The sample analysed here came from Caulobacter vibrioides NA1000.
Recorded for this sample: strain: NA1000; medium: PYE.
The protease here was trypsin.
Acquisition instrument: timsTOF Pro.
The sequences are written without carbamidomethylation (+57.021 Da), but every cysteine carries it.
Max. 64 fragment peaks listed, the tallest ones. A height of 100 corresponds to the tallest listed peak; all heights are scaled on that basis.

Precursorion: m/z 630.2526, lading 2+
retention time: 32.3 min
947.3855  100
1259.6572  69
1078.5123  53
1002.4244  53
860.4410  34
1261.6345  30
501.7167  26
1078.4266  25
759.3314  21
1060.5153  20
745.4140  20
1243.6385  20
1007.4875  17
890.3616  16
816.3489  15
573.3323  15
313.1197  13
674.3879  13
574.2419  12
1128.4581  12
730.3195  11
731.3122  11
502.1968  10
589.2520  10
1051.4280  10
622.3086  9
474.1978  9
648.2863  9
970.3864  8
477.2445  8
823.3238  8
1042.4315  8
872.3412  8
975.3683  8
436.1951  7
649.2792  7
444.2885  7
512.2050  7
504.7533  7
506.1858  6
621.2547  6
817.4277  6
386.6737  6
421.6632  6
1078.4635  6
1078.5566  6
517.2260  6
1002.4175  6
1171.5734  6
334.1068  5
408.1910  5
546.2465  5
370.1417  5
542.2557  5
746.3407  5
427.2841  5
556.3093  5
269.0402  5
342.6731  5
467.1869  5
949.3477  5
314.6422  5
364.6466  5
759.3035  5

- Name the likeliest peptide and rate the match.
  1. MSAFHGQMGMY: 99%

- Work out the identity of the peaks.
  947.3855 is b9 | 1078.4266 is b10 | 759.3314 is b7 | 890.3616 is b8 | 313.1197 is y2 | 574.2419 is b5 | 1128.4581 is y10 | 474.1978 is b9++ | 970.3864 is y8 | 823.3238 is y7 | 872.3412 is b8-H2O | 621.2547 is precursor-H2O++ | 546.2465 is a5 | 370.1417 is y3

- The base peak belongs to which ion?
  m/z 947.3855 is assigned as b9, that is, the first 9 residues (MSAFHGQMG), charge 1+.